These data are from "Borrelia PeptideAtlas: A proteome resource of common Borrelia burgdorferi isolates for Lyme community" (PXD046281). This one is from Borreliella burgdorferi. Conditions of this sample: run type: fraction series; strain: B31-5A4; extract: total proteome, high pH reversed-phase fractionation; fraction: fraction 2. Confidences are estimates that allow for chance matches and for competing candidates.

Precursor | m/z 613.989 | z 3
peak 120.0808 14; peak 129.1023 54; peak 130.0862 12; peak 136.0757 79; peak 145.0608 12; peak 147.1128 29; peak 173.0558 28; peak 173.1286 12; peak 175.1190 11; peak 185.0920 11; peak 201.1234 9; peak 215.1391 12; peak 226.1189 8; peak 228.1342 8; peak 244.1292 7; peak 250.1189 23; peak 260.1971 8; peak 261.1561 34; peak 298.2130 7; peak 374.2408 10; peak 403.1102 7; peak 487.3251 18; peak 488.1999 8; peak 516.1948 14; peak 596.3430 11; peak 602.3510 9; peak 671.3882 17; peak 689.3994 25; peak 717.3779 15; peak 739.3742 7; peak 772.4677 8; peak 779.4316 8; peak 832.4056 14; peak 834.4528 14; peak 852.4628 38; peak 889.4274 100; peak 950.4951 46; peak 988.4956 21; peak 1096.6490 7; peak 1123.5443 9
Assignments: none
Ranking: unassigned